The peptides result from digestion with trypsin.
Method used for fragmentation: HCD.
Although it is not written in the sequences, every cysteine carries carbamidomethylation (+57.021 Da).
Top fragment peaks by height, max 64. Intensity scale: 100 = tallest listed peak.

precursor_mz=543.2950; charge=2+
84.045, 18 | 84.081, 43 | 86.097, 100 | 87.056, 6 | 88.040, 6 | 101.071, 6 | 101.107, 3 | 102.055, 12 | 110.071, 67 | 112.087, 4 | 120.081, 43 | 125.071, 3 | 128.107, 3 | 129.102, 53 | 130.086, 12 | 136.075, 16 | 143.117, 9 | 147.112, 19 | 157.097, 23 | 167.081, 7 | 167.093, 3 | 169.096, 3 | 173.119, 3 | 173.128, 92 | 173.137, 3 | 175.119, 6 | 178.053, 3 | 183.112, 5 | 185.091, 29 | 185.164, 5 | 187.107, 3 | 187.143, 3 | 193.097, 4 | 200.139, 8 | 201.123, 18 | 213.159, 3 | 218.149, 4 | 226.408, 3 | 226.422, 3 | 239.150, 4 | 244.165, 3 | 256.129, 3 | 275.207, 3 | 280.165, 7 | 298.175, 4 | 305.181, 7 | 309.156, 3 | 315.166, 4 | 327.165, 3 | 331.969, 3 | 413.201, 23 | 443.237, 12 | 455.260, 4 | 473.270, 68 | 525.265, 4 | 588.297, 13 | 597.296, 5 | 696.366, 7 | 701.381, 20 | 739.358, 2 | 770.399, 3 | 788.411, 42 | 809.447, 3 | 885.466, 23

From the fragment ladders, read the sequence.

Precursor neutral mass is 1084.575 Da (m/z 543.2950, charge state 2+).

y series read C-terminus first; origin at water plus a proton (19.018):
y1 147.112: +128.094 = K
y2 218.149: +71.037 = A
y3 305.181: +87.032 = S
y5 473.270: +168.089 = perhaps A + P (order unknown)
y6 588.297: +115.027 = D
y7 701.381: +113.084 = L/I
y8 788.411: +87.030 = S
y9 885.466: +97.055 = P
Whole peptide (MH+) minus the last y ion: 200.12 = perhaps L/I + S, or T + V (order unknown)

We read the b series from the N-terminus, starting from a proton (1.007):
b2 201.123: +200.116 = perhaps L/I + S, or T + V (order unknown)
b3 298.175: +97.052 = P

What the steps support is [gap 200.116]PSLD[gap 168.089]SAK; they leave the rest open. L stands for leucine or isoleucine, which have the same mass.

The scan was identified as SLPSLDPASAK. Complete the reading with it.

200.116: SL, 200.116 by calculation
168.089: PA, 168.090 by calculation
The peptide's calculated mass is 1084.576 Da.

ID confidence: 99%
Matched peaks: 84.081 = K-NH3 immonium; 86.097 = L/I immonium; 88.040 = D immonium; 101.107 = K immonium; 129.102 = y1-H2O; 130.086 = y1-NH3; 147.112 = y1; 157.097 = int. PS-CO; 167.081 = int. PS-H2O; 169.096 = int. PA; 173.128 = a2; 183.112 = b2-H2O; 185.091 = int. PS; 200.139 = y2-H2O; 201.123 = b2; 218.149 = y2; 256.129 = int. PAS; 280.165 = b3-H2O; 298.175 = b3; 305.181 = y3; 327.165 = int. PASA; 413.201 = int. PSLD; 443.237 = y9^2; 455.260 = y5-H2O; 473.270 = y5; 588.297 = y6; 701.381 = y7; 770.399 = y8-H2O; 788.411 = y8; 885.466 = y9